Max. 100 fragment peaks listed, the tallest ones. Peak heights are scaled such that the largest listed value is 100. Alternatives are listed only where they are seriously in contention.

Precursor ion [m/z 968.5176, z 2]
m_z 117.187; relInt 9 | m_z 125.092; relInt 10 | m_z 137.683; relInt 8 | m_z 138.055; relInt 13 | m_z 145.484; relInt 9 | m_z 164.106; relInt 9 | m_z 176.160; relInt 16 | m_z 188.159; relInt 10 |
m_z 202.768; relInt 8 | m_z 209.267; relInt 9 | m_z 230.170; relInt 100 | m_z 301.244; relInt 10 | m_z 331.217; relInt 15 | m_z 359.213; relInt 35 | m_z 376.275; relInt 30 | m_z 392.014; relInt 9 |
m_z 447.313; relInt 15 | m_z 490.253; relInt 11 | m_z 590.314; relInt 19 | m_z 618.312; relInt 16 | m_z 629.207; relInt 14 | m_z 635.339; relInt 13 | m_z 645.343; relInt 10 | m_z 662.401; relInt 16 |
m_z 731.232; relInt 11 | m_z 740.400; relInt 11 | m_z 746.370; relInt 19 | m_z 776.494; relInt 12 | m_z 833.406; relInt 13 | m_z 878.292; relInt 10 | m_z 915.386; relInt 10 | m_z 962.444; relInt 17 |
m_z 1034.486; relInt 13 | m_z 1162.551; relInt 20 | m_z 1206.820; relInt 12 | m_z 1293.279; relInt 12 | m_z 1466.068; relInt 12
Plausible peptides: {"[TMT6plex]-EMQQSEAQINTAK[TMT6plex]": "secure, 99%"}
Mods: a TMT 6/10/11-plex tag on the N-terminus and a TMT 6/10/11-plex tag on K13; Theoretical neutral mass: 1935.0137 Da; Intensity explained: 52%; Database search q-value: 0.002; From protein: Probable ATP-dependent RNA helicase DDX27 (DDX27, Q96GQ7); Residues: 591-603; Precursor neutral mass: 1935.021 Da
Ions assigned:
230.170	whole tag
331.217	a1
359.213	b1
376.275	y1
447.313	y2
490.253	b2
590.314	a3
618.312	b3
662.401	y4
746.370	b4
833.406	b5
962.444	b6

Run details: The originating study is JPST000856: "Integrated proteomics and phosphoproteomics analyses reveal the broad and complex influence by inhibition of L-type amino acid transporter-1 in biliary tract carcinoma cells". The origin of the sample is Homo sapiens. Sample conditions: strain: KKU-213; material: biliary tract cancer cells; extract: whole proteome. Digestion of the proteins employed trypsin. The spectra were recorded on Q Exactive.